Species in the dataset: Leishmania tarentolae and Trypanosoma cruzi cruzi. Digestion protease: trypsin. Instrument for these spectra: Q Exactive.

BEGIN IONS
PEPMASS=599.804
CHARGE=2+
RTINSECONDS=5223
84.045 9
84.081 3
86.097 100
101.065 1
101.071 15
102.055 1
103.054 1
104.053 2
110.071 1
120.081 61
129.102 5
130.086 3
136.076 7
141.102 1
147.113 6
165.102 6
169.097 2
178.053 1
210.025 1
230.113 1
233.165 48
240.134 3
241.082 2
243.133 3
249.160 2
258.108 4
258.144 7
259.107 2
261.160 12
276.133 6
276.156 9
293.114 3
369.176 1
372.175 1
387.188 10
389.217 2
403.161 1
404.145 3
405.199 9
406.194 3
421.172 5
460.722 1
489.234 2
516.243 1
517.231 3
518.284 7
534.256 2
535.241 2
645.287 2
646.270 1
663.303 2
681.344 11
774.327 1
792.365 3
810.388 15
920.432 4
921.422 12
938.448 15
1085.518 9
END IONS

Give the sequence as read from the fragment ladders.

Given a precursor m/z of 599.804 and a charge of 2+, the neutral mass equals 1197.593 Da.

y ions: C-terminus first, starting mass water plus a proton (19.018):
y1 147.113: +128.095 = K
y2 276.156: +129.043 = E
y3 405.199: +129.043 = E
y4 518.284: +113.085 = L/I
y5 681.344: +163.060 = Y
y6 810.388: +129.044 = E
y7 938.448: +128.060 = Q
y8 1085.518: +147.070 = F
What remains between the final y ion and the whole peptide (MH+)? 113.08 = L/I

b series, N-terminal residue first, counted from a proton (1.007):
b2 261.160: +260.153 = possibly F + L/I
b3 389.217: +128.057 = Q

Assigned peptide IFQEYIEEK, theoretical mass 1197.592 Da. The steps do not tell L from I, so the letters chosen there are not shown by the ladders.

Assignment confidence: 99%
Assigned peaks: imm(E-H2O) at 84.045, imm(K-NH3) at 84.081, imm(L/I) at 86.097, imm(Q) at 101.071, imm(E) at 102.055, imm(F) at 120.081, y1-H2O at 129.102, y1-NH3 at 130.086, imm(Y) at 136.076, y1 at 147.113, internal-QE-CO at 230.113, a2 at 233.165, internal-IE at 243.133, internal-QE at 258.108, y2-H2O at 258.144, b2 at 261.160, internal-FQ at 276.133, y2 at 276.156, internal-EY at 293.114, internal-IEE at 372.175, y3-H2O at 387.188, b3 at 389.217, internal-QEY-H2O at 403.161, y3 at 405.199, internal-QEY at 421.172, y7-H2O^2 at 460.722, y4 at 518.284, y8-H2O^2 at 534.256, internal-EYIE at 535.241, y5 at 681.344, y6 at 810.388, y7-H2O at 920.432, y7-NH3 at 921.422, y7 at 938.448, y8 at 1085.518